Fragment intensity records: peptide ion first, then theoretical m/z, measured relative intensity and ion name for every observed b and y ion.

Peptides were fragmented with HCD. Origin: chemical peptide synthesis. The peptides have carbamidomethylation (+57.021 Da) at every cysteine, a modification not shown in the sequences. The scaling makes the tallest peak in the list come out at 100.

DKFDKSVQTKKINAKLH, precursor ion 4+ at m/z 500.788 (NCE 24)
683.91: 4 <y12^2>;
634.32: 2 <b5>;
615.69: 11 <b16^3>;
590.86: 11 <y10^2>;
586.34: 100 <y15^3>;
537.32: 12 <y14^3>;
526.83: 10 <y9^2>;
506.22: 3 <b4>;
498.98: 7 <y13^3>;
456.28: 4 <y12^3>;
435.91: 2 <b11^3>;
427.27: 4 <y11^3>;
410.71: 5 <b7^2>;
391.20: 2 <b3>;
348.21: 3 <y6^2>;
291.67: 3 <y5^2>;
269.16: 3 <y2>;
244.13: 12 <b2>;
156.08: 29 <y1>

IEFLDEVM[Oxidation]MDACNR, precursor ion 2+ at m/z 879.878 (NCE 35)
1516.62: 3 <y12>;
1369.55: 8 <y11>;
1256.47: 16 <y10>;
1141.44: 11 <y9>;
1012.40: 12 <y8>;
913.33: 25 <y7>;
766.30: 31 <y6>;
635.26: 21 <y5>;
520.23: 59 <y4>;
449.19: 11 <y3>;
390.20: 26 <b3>;
289.16: 8 <y2>;
243.13: 100 <b2>;
175.12: 26 <y1>

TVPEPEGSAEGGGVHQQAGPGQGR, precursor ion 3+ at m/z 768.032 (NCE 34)
1305.64: 12 <y14>;
1051.49: 16 <y22^2>;
1035.51: 16 <y10>;
938.44: 100 <y20^2>;
898.45: 19 <y9>;
889.91: 21 <y19^2>;
825.39: 51 <y18^2>;
797.37: 9 <b8>;
796.88: 6 <y17^2>;
770.39: 16 <y8>;
753.36: 22 <y16^2>;
717.85: 14 <y15^2>;
653.32: 30 <y14^2>;
653.31: 30 <b6>;
642.33: 17 <y7>;
571.29: 24 <y6>;
518.26: 7 <y10^2>;
514.27: 13 <y5>;
232.14: 6 <y2>;
201.12: 13 <b2>;
175.12: 12 <y1>

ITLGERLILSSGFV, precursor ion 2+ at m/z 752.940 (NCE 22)
1391.79: 4 <y13>;
1387.79: 5 <b13>;
1290.74: 12 <y12>;
1240.73: 60 <b12>;
1183.70: 25 <b11>;
1177.66: 12 <y11>;
1096.67: 42 <b10>;
1009.64: 100 <b9>;
991.59: 3 <y9>;
896.56: 77 <b8>;
835.49: 3 <y8>;
783.47: 11 <b7>;
722.41: 6 <y7>;
694.40: 77 <b13^2>;
670.39: 5 <b6>;
645.87: 17 <y12^2>;
620.87: 40 <b12^2>;
609.32: 49 <y6>;
592.36: 4 <b11^2>;
548.84: 4 <b10^2>;
496.24: 65 <y5>;
409.21: 28 <y4>;
385.24: 4 <b4>;
322.18: 17 <y3>;
265.15: 44 <y2>;
215.14: 13 <b2>;
118.09: 4 <y1>

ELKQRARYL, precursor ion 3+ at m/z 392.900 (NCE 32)
524.32: 26 <y8^2>;
523.30: 17 <b8^2>;
522.30: 11 <y4>;
467.78: 100 <y7^2>;
451.27: 6 <y3>;
441.77: 14 <b7^2>;
403.74: 61 <y6^2>;
339.71: 9 <y5^2>;
132.10: 3 <y1>

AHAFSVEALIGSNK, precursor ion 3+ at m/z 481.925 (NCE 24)
926.47: 32 <b9>;
831.46: 10 <y8>;
813.39: 67 <b8>;
742.35: 38 <b7>;
702.41: 22 <y7>;
631.38: 26 <y6>;
613.31: 19 <b6>;
548.79: 1 <b11^2>;
520.28: 1 <b10^2>;
518.29: 88 <y5>;
514.24: 13 <b5>;
463.74: 8 <b9^2>;
427.21: 3 <b4>;
416.23: 1 <y8^2>;
407.20: 24 <b8^2>;
405.21: 100 <y4>;
371.68: 12 <b7^2>;
351.71: 2 <y7^2>;
348.19: 8 <y3>;
316.19: 6 <y6^2>;
307.16: 1 <b6^2>;
280.14: 4 <b3>;
261.16: 5 <y2>;
259.65: 12 <y5^2>;
209.10: 4 <b2>;
147.11: 3 <y1>